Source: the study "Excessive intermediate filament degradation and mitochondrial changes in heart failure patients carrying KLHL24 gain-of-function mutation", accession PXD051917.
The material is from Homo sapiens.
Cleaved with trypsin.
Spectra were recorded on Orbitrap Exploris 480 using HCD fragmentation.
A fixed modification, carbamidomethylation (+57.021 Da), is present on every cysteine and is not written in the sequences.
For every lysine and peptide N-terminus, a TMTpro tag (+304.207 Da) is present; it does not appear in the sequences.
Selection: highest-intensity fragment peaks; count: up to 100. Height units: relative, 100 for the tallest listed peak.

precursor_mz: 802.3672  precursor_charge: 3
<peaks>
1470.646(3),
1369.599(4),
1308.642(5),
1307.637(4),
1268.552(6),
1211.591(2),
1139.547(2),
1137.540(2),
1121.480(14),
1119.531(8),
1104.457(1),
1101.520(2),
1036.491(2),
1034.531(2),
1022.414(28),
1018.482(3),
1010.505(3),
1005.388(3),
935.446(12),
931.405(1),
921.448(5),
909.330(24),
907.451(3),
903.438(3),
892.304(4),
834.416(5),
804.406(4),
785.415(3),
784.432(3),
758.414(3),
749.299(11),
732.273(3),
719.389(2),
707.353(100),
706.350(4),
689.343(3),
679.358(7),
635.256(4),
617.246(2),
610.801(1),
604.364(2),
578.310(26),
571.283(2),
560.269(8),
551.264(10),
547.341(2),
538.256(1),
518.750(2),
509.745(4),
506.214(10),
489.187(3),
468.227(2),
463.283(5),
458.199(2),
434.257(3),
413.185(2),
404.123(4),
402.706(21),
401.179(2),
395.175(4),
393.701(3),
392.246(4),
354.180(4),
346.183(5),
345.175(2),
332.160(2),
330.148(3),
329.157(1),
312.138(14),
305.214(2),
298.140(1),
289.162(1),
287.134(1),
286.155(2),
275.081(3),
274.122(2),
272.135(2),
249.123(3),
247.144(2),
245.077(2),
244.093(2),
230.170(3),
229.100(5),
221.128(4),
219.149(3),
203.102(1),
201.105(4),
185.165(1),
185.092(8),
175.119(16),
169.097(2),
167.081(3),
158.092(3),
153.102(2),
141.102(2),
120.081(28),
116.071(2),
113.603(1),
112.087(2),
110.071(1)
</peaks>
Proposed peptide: SADEPMTTFVLCNECGNR, confident
Bond coverage: 17 of 17
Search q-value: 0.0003
From protein: Transcription elongation factor A protein 3 (TCEA3, O75764)
Position in protein: 327-344
Measured neutral mass: 2404.080 Da
Order taken from the database: none
Fragment matches:
112.087	immonium R-NH3
120.081	immonium F
158.092	y1-NH3
175.119	y1
185.092	TT-H2O internal
201.105	PM-CO internal
203.102	TT internal
219.149	FV-CO internal
221.128	TF-CO internal
229.100	PM internal
244.093	NE internal
245.077	DE internal
247.144	FV internal
249.123	TF internal
272.135	y2-NH3
274.122	LC internal
275.081	CN internal
289.162	y2
305.214	whole tag
312.138	PMT-H2O internal
329.157	y3-NH3
330.148	PMT internal
346.183	y3
392.246	b1
404.123	CNE internal
463.283	b2
489.187	y4-NH3
506.214	y4
578.310	b3
617.246	y5-H2O
635.256	y5
679.358	a4
689.343	b4-H2O
707.353	b4
732.273	y6-NH3
749.299	y6
804.406	b5
892.304	y7-NH3
907.451	a6
909.330	y7
935.446	b6
1005.388	y8-NH3
1018.482	b7-H2O
1022.414	y8
1036.491	b7
1104.457	y9-NH3
1119.531	b8-H2O
1121.480	y9
1137.540	b8
1268.552	y10
1369.599	y11
1470.646	y12